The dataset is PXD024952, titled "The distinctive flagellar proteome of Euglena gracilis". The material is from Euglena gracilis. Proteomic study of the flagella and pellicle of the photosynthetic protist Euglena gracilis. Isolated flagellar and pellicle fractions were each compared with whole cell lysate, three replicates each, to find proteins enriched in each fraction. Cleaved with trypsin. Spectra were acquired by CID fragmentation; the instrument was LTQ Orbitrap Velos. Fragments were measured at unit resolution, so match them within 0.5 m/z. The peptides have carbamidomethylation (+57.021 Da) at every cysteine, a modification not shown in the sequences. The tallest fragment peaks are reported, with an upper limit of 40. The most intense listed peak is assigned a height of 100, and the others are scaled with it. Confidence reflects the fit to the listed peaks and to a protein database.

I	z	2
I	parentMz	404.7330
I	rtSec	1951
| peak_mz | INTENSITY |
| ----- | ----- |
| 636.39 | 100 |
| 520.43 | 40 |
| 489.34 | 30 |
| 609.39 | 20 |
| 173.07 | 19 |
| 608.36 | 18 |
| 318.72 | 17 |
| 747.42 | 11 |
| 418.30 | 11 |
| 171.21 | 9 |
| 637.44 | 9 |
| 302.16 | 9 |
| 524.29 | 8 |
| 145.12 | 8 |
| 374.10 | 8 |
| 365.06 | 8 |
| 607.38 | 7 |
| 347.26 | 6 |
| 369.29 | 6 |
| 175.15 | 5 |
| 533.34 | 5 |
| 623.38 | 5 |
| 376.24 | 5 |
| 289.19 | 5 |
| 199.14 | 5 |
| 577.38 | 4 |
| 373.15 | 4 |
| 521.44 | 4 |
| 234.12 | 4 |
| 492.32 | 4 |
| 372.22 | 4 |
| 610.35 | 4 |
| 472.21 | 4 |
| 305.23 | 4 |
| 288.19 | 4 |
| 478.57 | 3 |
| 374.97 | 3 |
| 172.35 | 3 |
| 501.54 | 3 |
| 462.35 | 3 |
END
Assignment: ATFAALSK
ID confidence: 0.99
Molecular formula: C37H61N9O11
Mass error: +3.0 ppm
Protein: Small ribosomal subunit protein uS5 (A0A7L5NZR6)
Precursor neutral mass: 807.451 Da
Stretches of unproven order: S7-K8
Annotated peaks: 145.12 a_2+; 173.07 b_2+; 234.12 y_2+; 302.16 b_3-H2O+; 318.72 y_6++; 347.26 y_3+; 369.29 y_7++; 373.15 b_4-H2O+; 418.30 y_4+; 462.35 b_5+; 472.21 y_5-NH3+; 489.34 y_5+; 636.39 y_6+; 637.44 y_6+ iso1